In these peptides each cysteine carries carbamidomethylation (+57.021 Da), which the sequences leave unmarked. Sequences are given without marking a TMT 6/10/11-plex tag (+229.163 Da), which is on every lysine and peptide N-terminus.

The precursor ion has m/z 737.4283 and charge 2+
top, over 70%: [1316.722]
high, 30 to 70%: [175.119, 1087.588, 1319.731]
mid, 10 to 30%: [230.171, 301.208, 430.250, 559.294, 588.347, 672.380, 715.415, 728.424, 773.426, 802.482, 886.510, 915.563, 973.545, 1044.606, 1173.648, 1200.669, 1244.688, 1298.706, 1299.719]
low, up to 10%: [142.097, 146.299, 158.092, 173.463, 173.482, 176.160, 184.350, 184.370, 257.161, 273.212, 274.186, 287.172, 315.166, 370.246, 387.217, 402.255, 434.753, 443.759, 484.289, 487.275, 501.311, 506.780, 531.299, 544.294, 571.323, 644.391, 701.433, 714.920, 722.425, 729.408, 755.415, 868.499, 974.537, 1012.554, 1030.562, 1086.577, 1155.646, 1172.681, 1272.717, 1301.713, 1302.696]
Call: AEEITISGGLVR
Confidence in the match: 0.99
Also possible: none found
Monoisotopic mass: 1472.8401 Da
Precursor mass error: +1.3 ppm
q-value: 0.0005
Source protein: 60S ribosomal protein L13a (CHLRE_12g532550v5, A0A2K3D4X3)
Organism: Chlamydomonas reinhardtii
Ion assignments: 158.09 is y1-NH3; 175.12 is y1; 230.17 is cleaved tag; 257.16 is y2-NH3; 273.21 is a1; 274.19 is y2; 301.21 is b1; 315.17 is ISGG internal; 370.25 is y3-NH3; 402.26 is a2; 430.25 is b2; 484.29 is y5-NH3; 501.31 is y5; 531.30 is a3; 559.29 is b3; 571.32 is y6-NH3; 588.35 is y6; 672.38 is b4; 701.43 is y7; 728.42 is parent-H2O^2; 755.42 is b5-H2O; 773.43 is b5; 802.48 is y8; 868.50 is b6-H2O; 886.51 is b6; 915.56 is y9; 973.55 is b7; 1012.55 is b8-H2O; 1030.56 is b8; 1044.61 is y10; 1087.59 is b9; 1155.65 is y11-H2O; 1172.68 is a10; 1173.65 is y11; 1200.67 is b10

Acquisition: Sample: Chlamydomonas reinhardtii. Protease used: trypsin. Setup: Orbitrap Fusion, HCD.